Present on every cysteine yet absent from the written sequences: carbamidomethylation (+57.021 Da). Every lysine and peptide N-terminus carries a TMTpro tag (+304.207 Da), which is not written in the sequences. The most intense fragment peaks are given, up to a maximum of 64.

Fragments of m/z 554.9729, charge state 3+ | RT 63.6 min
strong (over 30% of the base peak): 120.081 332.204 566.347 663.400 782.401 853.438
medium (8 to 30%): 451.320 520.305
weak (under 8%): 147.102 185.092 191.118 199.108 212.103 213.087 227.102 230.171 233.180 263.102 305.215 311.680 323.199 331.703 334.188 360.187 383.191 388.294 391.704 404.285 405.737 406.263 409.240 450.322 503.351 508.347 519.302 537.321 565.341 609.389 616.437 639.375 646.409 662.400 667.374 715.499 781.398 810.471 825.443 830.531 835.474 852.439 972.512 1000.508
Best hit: TNFDAFPDK
Conf.: confident
Close rivals: none found
Modifications: only the fixed ones
Chemical formula: C64[13C]14H117N13[15N]4O22
Calculated monoisotopic mass: 1661.8910 Da
Bonds covered: 8 of 8
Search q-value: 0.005
Ions assigned:
120.08 imm F
185.09 int PD-CO
213.09 int PD
263.10 int FD
305.22 tag ion
323.20 y3-H2O 2+
332.20 y3 2+
405.74 y4 2+
406.26 b1
451.32 y1
520.31 b2
566.35 y2
639.38 a3
663.40 y3
667.37 b3
782.40 b4
810.47 y4
825.44 a5
853.44 b5
972.51 a6
1000.51 b6

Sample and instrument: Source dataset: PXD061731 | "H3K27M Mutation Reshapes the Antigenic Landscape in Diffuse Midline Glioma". The sample was prepared from Homo sapiens. Cell pellets lysed in CHAPS buffer; HLA-I complexes immunoprecipitated with W6/32 on magnetic protein A beads; acid elution, C18 cleanup, stepwise acetonitrile fractions pooled into three pools; nanoLC C18 90-min gradient, Orbitrap Exploris 480 DDA, HCD. Sample conditions: strain: BT245; material: cells; genotype: H3K27M mutant (parental); health: diffuse midline glioma, H3K27-altered; treatment: untreated; medium: tumour stem medium; extract: HLA class I immunoprecipitation (W6/32). The digest was prepared with trypsin. The measurements used Orbitrap Exploris 480 as the mass spectrometer and HCD for fragmentation.